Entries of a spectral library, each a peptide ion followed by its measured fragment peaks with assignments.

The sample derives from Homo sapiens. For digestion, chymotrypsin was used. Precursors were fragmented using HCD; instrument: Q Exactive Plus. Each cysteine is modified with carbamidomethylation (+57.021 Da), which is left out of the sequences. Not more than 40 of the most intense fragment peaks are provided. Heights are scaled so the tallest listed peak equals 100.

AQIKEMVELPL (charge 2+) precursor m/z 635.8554
102.055|3 "imm. E"
104.053|3 "imm. M"
110.071|3
120.081|8
129.102|7
132.102|3 "y1"
133.043|2
136.075|4
165.054|2
166.086|3
182.081|3
183.076|2 "b2-NH3"
183.149|3
200.103|10 "b2"
201.123|2 "int. VE-CO"
211.144|2 "y2-H2O"
227.175|1
229.117|3 "int. VE"
229.154|100 "y2"
242.185|2 "int. IK"
313.186|3 "b3"
342.238|3 "y3"
489.197|2 "int. EMVE"
552.310|2 "b5-H2O"
570.323|3 "b5"
617.295|3
683.405|1
701.366|3 "b6"
702.382|2
712.358|1
730.377|7
800.435|3 "b7"
843.463|2
875.474|1
878.408|1
929.473|6 "b8"
991.510|1
1014.572|1
1024.560|1
1042.558|5 "b9"
Estimated probability: 0.99

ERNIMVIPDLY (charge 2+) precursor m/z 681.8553
102.055|5 "a1"
104.053|6 "imm. M"
110.071|9
120.081|24
129.102|20
136.075|19 "imm. Y"
165.054|11
166.086|11
182.081|25 "y1"
183.149|4
185.092|9 "int. PD-CO"
199.180|13
201.123|7 "int. DL-CO"
213.087|79 "int. PD"
227.102|6
227.175|8
229.118|6 "int. DL"
229.154|6
263.139|8
295.164|20 "y2"
298.175|10
326.170|53 "int. IPD"
372.134|6
471.198|7
489.229|6 "y4-H2O"
507.244|43 "y4"
620.330|6 "y5"
644.316|11 "b5"
678.012|4
678.344|5
715.390|17 "a6"
742.402|6
743.385|52 "b6"
770.818|9
820.347|5
828.473|51 "a7"
856.469|100 "b7"
1016.516|12
1068.548|50 "b9"
1181.637|7 "b10"
Estimated probability: 0.99